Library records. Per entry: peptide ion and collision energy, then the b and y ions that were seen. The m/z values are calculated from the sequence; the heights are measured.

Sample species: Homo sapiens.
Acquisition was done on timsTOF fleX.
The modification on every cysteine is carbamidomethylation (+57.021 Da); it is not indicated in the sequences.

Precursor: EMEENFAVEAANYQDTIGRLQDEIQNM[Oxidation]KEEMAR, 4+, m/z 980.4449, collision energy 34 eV
519.176	89	b4
633.218	45	b5
697.824	70	y11²⁺
780.287	100	b6
851.324	79	b7
950.392	64	b8
1263.066	72	b22²⁺

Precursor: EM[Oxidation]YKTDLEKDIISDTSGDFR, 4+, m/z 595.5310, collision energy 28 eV
322.187	100	y2
440.149	27	b3
494.236	16	y4
581.268	32	y5
635.287	41	b10²⁺
682.315	21	y6
691.829	33	b11²⁺
784.318	51	b6
797.342	30	y7
849.401	30	b14²⁺
855.913	70	y15²⁺
884.374	43	y8
943.440	56	b16²⁺
1026.445	10	b8

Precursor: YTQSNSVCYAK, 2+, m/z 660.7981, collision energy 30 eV
480.209	53	b4
541.244	17	y4
594.252	45	b5
640.312	50	y5
681.284	47	b6
727.344	83	y6
841.387	72	y7
928.419	100	y8
940.383	69	b8
1056.478	54	y9

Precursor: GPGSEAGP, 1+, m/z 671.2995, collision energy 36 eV
212.103	45	b3
373.172	6	y4
428.178	28	b5
460.204	38	y5
499.215	100	b6
517.225	36	y6
556.236	32	b7
614.278	45	y7

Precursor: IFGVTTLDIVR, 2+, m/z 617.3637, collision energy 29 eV
261.160	11	b2
274.187	2	y2
318.181	26	b3
387.271	6	y3
417.250	7	b4
502.298	12	y4
518.297	7	b5
615.382	13	y5
619.345	4	b6
716.430	37	y6
732.429	3	b7
817.478	100	y7
847.456	6	b8
916.546	17	y8
960.540	1	b9
973.568	68	y9
1059.609	2	b10
1120.636	15	y10

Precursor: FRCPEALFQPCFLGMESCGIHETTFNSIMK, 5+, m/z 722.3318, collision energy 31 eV
381.174	57	b6²⁺
437.716	48	b7²⁺
464.207	61	b3
511.250	78	b8²⁺
575.279	60	b9²⁺
690.303	52	b5
761.340	47	b6
777.355	33	b12²⁺
874.424	100	b7
877.398	59	y15²⁺
1021.492	35	b8
1070.519	33	y9
1149.551	8	b9